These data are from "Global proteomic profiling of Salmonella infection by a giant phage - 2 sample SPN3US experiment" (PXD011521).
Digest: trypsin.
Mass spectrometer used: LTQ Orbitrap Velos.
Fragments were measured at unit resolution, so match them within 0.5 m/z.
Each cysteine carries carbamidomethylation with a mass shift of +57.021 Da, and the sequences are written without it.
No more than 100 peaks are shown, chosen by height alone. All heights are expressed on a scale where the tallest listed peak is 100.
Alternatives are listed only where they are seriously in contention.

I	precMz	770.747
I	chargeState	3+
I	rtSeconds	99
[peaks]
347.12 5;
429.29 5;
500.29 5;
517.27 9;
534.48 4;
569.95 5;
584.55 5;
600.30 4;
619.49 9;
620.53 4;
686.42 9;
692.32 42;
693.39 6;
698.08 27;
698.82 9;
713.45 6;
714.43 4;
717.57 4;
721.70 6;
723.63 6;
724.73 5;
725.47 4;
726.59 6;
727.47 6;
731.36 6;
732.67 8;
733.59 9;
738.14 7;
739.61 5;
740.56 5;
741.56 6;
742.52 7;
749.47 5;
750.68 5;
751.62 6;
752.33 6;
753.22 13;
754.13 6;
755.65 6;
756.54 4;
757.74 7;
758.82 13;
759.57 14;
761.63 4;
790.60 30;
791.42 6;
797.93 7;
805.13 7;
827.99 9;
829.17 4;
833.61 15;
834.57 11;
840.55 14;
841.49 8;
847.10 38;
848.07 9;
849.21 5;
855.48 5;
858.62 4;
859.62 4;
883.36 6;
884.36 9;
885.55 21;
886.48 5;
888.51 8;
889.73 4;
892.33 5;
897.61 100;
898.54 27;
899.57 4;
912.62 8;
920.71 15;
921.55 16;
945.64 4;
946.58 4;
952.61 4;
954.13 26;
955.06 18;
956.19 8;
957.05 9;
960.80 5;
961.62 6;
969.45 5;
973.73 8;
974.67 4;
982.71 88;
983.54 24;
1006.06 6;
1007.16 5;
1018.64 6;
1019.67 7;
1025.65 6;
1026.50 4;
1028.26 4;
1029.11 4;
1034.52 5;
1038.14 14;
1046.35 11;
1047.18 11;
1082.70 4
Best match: FAQGLTLDNLVWLANHQLTR
P(correct): 99%
PTMs: none
Formula: C105H164N30O29
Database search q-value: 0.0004
Observed mass: 2309.219 Da
Residues whose order the peaks leave open: F1-Q3, L5-T6, D8-L10, V11-R20
Ions assigned: 347.12 b3 | 517.27 y4 or b5 | 619.49 y10 2+ | 692.32 y18-H2O 3+ | 731.36 b7 | 790.60 y13 2+ | 847.10 y14 2+ | 888.51 b16-H2O 2+ or y15-H2O 2+ | 897.61 y15 2+ or b16 2+ | 954.13 y16 2+ | 973.73 y17-H2O 2+ | 982.71 y17 2+